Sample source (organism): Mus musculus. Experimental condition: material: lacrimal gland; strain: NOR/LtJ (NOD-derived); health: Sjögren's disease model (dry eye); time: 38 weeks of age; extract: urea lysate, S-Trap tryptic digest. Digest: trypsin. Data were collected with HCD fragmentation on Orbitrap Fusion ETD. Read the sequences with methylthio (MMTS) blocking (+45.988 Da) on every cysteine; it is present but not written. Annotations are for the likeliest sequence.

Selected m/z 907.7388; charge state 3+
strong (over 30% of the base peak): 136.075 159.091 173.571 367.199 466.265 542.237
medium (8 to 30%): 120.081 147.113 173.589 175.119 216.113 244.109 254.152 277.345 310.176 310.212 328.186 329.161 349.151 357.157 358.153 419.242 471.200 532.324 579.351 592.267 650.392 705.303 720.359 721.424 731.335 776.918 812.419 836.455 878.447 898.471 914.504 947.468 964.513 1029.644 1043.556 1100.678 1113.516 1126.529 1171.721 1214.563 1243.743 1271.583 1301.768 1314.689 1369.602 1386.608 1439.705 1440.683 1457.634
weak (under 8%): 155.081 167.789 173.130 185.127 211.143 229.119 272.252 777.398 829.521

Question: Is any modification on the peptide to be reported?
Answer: Yes (acetylation on the N-terminus).

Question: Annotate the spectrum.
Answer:
- 147.113: y1 +K
- 310.176: y2 +Y
- 367.199: y3 +G
- 466.265: y4 +V
- 579.351: y5 +I
- 650.392: y6 +A
- 721.424: y7 +A
- 836.455: y8 +D
- 964.513: y9 +Q
- 1113.516: y10 +C
- 1214.563: y11 +T
- 1271.583: y12 +G
- 1386.608: y13 +D
- 1457.634: y14 +A
- 357.157: b3 +[Acetyl]-AGW
- 471.200: b4 +N
- 542.237: b5 +A
- 705.303: b6 +Y
- 1369.602: y13-NH3
- 329.161: a3
- 216.113: int(GW-CO)
- 229.119: int(ID)
- 244.109: int(GW)
- 349.151: int(NAY)
- 358.153: int(GWN)
- 136.075: imm Y
- 159.091: imm W

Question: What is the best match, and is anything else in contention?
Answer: [Acetyl]-AGWNAYIDSLMADGTCQDAAIVGYK
ID confidence: 99%
Alternative assignments: none

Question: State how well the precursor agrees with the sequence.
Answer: The deviation from the calculated m/z of 907.7380 is +0.9 ppm.

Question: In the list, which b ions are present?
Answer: b3, b4, b5 and b6.

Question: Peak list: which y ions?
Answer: y1, y2, y3, y4, y5, y6, y7, y8, y9, y10, y11, y12, y13 and y14.

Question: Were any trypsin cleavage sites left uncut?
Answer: It has none.